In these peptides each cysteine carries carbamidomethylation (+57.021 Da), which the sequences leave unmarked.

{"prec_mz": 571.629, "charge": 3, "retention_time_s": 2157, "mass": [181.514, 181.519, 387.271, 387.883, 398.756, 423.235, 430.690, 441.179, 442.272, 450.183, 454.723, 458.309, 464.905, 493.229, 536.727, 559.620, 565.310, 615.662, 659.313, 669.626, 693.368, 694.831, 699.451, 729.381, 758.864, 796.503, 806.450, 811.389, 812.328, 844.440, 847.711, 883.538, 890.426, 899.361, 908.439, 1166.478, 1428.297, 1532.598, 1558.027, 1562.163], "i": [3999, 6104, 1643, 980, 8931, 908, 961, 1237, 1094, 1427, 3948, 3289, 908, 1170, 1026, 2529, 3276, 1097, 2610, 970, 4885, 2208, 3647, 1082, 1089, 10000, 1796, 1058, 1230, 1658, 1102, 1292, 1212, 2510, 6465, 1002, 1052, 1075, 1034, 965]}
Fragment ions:
m/z 387.27: y3+ +VLR
m/z 458.31: y4+ +A
m/z 699.45: y7+ +GAL
m/z 796.50: y8+ +P
m/z 398.76: y8++
m/z 883.54: y9+ +S
m/z 442.27: y9++
m/z 812.33: b13-H2O+
m/z 899.36: b14-H2O+
Match: TGGGGGGGGGGGTSPGALAVLR - 60%; other - 40%
Precursor neutral mass: 1711.865 Da
Probably mixed in: THIAAAQLPTSTIM(ox)DK, 3+, precursor 571.97. Ions: b4+ 423.24, b6+ 565.31, b7+ 693.37, b8+ 806.45, y7+ 811.39, y8+ 908.44

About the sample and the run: Organism: Chlamydomonas reinhardtii. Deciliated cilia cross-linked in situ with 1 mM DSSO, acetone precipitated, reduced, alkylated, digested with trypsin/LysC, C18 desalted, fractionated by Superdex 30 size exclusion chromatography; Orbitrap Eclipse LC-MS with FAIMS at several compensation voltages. The protein sample was treated with trypsin for digestion. Instrument of acquisition: Orbitrap Eclipse.